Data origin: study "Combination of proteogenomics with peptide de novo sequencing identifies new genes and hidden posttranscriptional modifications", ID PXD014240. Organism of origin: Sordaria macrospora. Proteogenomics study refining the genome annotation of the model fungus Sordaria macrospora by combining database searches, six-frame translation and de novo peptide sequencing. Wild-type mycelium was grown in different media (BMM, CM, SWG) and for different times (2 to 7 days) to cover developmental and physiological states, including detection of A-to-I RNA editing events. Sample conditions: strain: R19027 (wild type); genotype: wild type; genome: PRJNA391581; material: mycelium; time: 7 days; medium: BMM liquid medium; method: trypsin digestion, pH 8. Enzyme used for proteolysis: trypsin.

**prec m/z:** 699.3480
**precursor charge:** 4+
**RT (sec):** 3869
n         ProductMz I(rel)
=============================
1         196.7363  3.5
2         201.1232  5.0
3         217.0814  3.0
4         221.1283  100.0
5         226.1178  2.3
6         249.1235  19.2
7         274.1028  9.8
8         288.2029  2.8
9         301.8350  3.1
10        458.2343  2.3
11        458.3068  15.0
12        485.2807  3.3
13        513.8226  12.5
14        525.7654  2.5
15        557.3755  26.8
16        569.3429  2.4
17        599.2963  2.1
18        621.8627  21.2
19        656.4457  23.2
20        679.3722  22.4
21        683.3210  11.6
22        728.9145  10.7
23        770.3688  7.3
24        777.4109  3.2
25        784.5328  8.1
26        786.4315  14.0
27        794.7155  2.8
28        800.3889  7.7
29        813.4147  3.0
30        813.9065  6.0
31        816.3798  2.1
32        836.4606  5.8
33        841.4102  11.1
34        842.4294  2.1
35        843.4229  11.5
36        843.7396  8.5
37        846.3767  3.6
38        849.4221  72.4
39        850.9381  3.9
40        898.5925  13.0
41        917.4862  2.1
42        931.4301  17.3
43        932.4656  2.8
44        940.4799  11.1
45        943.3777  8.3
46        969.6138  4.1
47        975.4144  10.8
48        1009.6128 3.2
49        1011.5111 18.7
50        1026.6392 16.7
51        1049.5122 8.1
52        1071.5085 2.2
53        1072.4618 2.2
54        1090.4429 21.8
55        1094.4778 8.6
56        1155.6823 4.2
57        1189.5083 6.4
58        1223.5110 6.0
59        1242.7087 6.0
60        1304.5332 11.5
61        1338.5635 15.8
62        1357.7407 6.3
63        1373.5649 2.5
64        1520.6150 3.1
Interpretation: TFFTRYDYEDVDSEGANKVVGILR (confident, 99%)
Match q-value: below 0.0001; Protein match: Phosphoglucomutase (SMACR_04221, A0A8S8ZTC5); Protein positions: 420-443
Fragment matches: [(217.0814, "int(SE)"), (221.1283, "a_2"), (249.1235, "b_2"), (274.1028, "int(SEG)"), (288.2029, "y_2"), (458.3068, "y_4"), (513.8226, "y_10^2"), (557.3755, "y_5"), (569.3429, "y_11-18^2"), (621.8627, "y_12^2"), (656.4457, "y_6"), (679.3722, "y_13^2"), (728.9145, "y_14^2"), (777.4109, "y_15-18^2"), (784.5328, "y_7"), (786.4315, "y_15^2"), (800.3889, "y_21^3"), (842.4294, "y_16-17^2"), (849.4221, "y_22^3"), (850.9381, "y_16^2"), (898.5925, "y_8"), (931.4301, "b_7"), (932.4656, "y_17^2"), (969.6138, "y_9"), (1009.6128, "y_10-17"), (1026.6392, "y_10"), (1071.5085, "y_19^2"), (1094.4778, "b_8"), (1155.6823, "y_11"), (1242.7087, "y_12"), (1338.5635, "b_10"), (1357.7407, "y_13")]